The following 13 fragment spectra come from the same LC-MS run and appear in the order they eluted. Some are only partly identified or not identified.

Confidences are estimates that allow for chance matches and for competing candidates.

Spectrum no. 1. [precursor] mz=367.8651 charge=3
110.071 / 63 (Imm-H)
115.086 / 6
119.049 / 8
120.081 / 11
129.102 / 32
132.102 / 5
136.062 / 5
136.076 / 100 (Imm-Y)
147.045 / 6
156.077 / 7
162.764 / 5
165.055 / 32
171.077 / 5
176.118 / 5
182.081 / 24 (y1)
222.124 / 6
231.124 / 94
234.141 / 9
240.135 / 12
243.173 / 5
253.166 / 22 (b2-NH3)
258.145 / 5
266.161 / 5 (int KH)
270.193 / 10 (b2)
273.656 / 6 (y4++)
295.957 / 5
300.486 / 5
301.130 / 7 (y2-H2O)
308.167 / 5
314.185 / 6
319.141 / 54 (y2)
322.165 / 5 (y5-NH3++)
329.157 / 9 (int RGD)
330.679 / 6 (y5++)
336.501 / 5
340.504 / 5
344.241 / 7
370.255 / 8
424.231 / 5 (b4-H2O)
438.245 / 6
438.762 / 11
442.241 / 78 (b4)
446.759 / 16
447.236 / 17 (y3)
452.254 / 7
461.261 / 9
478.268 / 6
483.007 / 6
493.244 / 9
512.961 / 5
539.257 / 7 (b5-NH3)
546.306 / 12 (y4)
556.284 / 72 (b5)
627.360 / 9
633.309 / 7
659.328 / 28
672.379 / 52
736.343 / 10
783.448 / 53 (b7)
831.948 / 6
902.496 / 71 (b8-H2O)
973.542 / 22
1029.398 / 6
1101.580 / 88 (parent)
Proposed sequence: IRGDNVKHY - high
PTMs: none
Cleavages seen: 6 of 8
Measured neutral mass: 1100.573 Da

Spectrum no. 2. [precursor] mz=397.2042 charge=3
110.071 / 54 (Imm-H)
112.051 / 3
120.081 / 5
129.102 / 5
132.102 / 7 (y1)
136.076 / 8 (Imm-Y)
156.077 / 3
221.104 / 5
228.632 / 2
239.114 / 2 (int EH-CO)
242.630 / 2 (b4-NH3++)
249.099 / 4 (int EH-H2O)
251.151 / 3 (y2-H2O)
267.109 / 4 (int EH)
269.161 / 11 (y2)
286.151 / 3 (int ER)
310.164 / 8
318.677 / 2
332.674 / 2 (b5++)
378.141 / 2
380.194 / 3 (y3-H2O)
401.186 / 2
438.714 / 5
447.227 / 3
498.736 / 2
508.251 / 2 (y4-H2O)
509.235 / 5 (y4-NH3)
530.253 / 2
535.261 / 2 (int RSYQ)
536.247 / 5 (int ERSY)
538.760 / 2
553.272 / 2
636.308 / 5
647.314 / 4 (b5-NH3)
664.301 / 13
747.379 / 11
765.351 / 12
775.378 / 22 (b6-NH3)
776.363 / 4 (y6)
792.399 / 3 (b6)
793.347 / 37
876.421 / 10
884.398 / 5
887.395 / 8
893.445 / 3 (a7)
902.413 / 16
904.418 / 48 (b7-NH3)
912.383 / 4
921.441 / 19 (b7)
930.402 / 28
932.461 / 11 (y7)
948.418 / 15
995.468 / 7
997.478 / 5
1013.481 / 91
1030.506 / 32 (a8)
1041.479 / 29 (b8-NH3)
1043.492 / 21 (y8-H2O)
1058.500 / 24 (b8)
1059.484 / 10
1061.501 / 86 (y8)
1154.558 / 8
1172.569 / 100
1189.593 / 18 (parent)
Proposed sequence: KERSYQEHL - high
PTMs: none
Cleavages seen: 7 of 8
Measured neutral mass: 1188.591 Da

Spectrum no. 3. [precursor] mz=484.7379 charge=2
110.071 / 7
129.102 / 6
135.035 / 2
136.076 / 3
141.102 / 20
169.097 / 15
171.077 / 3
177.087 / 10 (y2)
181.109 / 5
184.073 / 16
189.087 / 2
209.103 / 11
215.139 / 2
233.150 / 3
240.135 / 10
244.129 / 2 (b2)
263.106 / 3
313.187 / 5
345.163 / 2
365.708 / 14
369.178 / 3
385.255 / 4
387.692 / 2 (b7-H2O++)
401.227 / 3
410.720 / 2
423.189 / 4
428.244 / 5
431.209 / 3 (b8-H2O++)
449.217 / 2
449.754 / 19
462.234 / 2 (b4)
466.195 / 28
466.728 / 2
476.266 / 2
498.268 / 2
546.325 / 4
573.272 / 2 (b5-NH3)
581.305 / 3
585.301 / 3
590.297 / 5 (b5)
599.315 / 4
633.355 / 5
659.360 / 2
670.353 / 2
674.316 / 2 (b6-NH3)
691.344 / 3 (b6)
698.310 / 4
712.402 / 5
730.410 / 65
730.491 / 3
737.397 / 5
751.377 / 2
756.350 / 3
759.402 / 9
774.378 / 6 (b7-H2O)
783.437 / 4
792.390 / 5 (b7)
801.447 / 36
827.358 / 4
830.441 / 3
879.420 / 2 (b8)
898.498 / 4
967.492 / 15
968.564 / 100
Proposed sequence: KDFAQTTSA - fairly high
PTMs: none
Cleavages seen: 6 of 8
Measured neutral mass: 967.461 Da
Apparently also in the isolation window: APAPSKGQTL/2 at m/z 485.27, with b2 169.097, y2 233.150, b3 240.135, y5 546.325, y6 633.355, y7 730.410, b8 737.397, y8 801.447, y9 898.498

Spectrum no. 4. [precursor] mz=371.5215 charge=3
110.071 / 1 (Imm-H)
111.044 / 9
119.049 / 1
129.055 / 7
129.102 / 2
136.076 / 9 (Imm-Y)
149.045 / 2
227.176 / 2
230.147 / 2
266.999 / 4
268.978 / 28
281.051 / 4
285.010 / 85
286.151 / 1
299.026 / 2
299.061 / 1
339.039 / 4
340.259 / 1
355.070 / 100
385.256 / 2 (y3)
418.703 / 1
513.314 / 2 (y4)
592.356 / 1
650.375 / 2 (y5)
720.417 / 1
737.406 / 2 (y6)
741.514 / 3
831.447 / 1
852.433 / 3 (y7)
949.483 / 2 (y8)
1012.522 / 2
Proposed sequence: YPDSHQPRI - fairly high
PTMs: none
Cleavages seen: 6 of 8
Measured neutral mass: 1111.543 Da

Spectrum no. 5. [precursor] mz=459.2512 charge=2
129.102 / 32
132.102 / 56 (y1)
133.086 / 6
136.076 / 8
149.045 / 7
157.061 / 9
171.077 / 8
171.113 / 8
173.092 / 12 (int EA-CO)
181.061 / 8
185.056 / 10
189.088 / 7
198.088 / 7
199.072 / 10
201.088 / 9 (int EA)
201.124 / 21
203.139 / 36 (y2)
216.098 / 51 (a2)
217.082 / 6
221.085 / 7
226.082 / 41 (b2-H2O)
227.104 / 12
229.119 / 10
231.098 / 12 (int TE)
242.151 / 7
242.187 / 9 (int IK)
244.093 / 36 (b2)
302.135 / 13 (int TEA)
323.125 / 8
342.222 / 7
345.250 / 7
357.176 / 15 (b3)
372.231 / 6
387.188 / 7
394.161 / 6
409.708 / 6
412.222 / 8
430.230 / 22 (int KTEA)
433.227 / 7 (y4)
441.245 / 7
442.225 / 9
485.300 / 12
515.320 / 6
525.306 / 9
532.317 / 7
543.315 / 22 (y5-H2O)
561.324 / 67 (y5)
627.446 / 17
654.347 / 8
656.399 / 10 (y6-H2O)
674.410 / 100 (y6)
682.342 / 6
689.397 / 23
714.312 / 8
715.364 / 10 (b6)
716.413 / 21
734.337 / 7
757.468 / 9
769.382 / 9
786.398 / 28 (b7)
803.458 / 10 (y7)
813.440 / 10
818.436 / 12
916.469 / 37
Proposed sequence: NEIKTEAL - fairly high
PTMs: none
Cleavages seen: 6 of 7
Measured neutral mass: 916.488 Da

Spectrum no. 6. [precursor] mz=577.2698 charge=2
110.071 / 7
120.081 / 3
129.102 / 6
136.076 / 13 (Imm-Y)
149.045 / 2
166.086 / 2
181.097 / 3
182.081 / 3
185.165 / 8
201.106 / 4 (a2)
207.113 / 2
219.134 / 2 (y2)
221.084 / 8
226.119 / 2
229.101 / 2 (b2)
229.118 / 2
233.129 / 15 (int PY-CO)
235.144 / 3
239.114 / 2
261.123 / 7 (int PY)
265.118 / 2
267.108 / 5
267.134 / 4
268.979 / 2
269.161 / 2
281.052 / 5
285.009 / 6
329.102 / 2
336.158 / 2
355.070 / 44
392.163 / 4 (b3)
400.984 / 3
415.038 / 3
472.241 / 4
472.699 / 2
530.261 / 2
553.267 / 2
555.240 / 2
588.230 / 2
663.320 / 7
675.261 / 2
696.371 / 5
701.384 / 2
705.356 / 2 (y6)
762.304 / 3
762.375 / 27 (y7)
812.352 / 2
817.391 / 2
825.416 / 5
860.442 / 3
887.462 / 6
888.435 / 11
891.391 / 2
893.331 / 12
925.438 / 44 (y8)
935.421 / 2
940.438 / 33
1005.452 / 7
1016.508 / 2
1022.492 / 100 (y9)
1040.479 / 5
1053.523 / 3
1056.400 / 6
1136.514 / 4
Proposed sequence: MPYGSRENSL - high
PTMs: none
Cleavages seen: 5 of 9
Measured neutral mass: 1152.525 Da

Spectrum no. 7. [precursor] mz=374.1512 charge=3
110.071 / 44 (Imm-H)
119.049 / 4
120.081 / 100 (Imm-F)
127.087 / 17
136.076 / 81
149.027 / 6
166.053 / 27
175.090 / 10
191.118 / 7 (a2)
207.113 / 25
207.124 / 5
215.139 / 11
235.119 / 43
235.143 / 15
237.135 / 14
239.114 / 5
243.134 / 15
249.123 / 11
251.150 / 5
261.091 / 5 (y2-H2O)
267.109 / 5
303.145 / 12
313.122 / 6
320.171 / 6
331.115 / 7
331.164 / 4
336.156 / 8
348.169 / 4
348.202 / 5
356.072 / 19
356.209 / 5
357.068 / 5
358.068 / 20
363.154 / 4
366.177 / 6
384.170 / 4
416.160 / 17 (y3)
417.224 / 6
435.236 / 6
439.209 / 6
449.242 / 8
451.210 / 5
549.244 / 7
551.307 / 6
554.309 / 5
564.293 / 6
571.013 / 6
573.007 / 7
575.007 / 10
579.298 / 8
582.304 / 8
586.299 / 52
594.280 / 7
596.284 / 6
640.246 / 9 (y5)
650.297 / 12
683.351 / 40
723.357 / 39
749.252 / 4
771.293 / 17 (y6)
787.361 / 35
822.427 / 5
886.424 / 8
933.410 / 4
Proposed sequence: FAMMSHHEM - fairly high
PTMs: none
Cleavages seen: 3 of 8
Measured neutral mass: 1119.432 Da

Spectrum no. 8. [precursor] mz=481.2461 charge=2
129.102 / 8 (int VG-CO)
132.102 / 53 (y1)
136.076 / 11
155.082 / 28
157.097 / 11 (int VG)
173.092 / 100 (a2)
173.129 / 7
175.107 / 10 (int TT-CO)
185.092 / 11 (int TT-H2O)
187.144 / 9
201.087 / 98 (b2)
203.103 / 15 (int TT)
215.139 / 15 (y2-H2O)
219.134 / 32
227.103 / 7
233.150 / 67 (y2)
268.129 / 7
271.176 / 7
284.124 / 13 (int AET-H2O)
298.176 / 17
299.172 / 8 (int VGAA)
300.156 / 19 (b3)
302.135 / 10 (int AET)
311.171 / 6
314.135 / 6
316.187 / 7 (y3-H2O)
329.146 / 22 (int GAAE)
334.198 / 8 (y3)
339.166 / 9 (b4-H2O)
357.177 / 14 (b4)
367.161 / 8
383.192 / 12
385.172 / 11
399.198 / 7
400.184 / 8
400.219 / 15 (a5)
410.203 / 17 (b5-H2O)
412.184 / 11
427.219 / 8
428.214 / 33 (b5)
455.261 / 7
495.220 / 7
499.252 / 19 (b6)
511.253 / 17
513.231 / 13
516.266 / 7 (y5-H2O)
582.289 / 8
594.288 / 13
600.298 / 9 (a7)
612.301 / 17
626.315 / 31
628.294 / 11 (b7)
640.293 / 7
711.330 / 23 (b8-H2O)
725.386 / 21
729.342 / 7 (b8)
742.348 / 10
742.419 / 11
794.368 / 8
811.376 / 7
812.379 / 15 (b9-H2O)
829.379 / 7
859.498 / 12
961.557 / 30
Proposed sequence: AEVGAAETTL - high
PTMs: none
Cleavages seen: 8 of 9
Measured neutral mass: 960.478 Da

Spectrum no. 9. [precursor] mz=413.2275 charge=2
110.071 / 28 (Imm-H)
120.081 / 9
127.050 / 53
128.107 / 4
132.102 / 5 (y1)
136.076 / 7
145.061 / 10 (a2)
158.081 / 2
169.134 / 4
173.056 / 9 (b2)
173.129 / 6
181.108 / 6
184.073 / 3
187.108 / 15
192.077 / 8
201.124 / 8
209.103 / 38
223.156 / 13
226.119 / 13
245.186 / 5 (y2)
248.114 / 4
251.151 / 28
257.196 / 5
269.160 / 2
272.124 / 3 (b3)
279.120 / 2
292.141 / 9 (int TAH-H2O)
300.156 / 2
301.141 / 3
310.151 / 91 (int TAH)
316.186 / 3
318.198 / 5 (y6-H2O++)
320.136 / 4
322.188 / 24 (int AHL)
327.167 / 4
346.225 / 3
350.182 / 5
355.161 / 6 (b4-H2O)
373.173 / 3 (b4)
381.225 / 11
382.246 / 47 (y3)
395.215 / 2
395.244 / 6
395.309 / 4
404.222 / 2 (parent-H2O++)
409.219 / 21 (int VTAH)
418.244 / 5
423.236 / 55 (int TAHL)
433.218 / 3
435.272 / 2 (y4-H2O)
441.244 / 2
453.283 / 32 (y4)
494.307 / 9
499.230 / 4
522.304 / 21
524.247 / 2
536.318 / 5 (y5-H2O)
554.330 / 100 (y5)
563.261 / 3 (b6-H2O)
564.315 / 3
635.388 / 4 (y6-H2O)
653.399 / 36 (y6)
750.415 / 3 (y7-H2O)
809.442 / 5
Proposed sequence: GDVTAHLL - high
PTMs: none
Cleavages seen: 6 of 7
Measured neutral mass: 824.440 Da

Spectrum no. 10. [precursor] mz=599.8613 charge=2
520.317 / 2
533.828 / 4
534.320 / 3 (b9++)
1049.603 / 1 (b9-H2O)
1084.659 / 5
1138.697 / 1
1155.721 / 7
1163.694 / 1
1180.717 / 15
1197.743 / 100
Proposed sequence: RELEKQLAVL - low
Measured neutral mass: 1197.708 Da

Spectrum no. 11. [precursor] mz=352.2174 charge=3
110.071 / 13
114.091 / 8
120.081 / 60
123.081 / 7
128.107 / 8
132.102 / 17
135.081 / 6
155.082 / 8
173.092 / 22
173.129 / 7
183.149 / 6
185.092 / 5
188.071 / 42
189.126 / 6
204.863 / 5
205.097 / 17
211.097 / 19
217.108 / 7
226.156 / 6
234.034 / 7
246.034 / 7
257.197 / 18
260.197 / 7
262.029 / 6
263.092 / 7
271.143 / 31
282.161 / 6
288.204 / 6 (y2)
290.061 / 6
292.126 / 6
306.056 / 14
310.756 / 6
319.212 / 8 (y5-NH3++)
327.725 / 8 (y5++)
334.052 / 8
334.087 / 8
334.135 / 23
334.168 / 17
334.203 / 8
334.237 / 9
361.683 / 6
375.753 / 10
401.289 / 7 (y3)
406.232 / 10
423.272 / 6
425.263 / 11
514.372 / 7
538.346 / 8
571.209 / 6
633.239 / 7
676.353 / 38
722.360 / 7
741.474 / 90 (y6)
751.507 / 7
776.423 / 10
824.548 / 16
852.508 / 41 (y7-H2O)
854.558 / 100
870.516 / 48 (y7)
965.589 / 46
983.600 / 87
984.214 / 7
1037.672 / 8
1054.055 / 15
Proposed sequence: IAESPRLLR - low or AESPRLLRL - very low or SPREALIRL - very low
The fragments do not clearly separate these candidates.
Measured neutral mass: 1053.630 Da

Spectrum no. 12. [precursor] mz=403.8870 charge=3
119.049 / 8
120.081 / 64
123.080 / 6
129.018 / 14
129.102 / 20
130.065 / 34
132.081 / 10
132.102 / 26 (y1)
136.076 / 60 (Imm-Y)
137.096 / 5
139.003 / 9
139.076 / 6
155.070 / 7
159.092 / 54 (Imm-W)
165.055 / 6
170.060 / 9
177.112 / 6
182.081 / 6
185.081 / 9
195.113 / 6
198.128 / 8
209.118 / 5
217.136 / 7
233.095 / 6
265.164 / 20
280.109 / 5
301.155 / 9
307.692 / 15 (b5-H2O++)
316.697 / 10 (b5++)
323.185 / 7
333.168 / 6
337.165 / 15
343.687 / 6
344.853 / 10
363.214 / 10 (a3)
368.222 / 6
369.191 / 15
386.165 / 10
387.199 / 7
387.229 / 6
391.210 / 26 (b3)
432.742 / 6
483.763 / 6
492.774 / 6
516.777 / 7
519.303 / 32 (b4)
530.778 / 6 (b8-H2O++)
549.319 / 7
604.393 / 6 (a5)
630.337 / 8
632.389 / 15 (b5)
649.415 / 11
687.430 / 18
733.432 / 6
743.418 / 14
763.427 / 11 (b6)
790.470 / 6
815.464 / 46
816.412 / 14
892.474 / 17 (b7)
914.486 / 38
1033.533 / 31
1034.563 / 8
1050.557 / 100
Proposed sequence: RYAKLMEWL - high
PTMs: none
Cleavages seen: 6 of 8
Measured neutral mass: 1208.639 Da

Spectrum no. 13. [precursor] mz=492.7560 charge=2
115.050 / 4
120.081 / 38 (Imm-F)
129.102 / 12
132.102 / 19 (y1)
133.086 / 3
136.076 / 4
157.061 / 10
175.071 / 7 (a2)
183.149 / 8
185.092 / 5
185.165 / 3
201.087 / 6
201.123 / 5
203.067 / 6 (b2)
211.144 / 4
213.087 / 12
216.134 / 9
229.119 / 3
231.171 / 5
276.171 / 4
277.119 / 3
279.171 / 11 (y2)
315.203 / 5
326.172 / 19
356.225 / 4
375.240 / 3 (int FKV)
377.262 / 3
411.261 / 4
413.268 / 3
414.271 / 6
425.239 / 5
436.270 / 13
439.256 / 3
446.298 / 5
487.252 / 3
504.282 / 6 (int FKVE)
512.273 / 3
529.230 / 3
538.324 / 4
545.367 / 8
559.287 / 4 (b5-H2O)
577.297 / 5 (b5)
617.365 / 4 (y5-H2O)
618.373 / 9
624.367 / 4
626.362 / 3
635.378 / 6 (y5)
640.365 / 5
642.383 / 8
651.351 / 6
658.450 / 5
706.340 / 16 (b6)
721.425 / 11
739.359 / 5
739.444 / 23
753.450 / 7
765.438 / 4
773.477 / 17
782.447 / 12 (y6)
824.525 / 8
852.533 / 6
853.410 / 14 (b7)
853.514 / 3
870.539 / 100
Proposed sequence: SDFKVEFL - high
PTMs: none
Cleavages seen: 5 of 7
Measured neutral mass: 983.497 Da
Apparently also in the isolation window: LPDIVSKVL/2 at m/z 492.31, with b2 211.144, y2 231.171, b3 326.172, b4 439.256, y4 446.298, b5 538.324, y5 545.367, y6 658.450, b7 753.450, y7 773.477

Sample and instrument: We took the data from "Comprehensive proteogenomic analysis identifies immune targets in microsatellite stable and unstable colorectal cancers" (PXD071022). Taxonomy: Homo sapiens. Sample details: material: primary tumor tissue (large intestine); clinical group: colorectal adenocarcinoma; extract: HLA class I peptides (W6/32 immunoprecipitation). The analysis was done without digesting the sample with a protease. The mass spectrometer was Orbitrap Ascend.